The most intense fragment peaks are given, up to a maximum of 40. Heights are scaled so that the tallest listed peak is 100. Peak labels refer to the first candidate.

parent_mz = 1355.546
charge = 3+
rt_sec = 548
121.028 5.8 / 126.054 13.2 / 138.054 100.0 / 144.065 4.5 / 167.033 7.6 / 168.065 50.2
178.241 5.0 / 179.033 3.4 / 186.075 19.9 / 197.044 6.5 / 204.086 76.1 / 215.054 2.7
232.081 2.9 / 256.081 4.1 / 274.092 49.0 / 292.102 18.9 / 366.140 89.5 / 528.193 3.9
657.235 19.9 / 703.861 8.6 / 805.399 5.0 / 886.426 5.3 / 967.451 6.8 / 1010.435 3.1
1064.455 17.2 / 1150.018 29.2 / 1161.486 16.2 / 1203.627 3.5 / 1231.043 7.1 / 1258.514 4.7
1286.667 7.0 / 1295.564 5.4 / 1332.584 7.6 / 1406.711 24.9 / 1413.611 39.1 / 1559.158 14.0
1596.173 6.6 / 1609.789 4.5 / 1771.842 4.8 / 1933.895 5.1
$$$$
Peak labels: none
Potential peptides: unidentified

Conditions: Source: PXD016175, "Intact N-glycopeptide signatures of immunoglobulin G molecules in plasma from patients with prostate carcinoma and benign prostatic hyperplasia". Source organism: Homo sapiens. Recorded for this sample: material: blood plasma, purified IgG; clinical group: prostate carcinoma; extract: HILIC N-glycopeptide enrichment. The sample was digested using trypsin. Instrument: Orbitrap Fusion Lumos (fragmentation by HCD).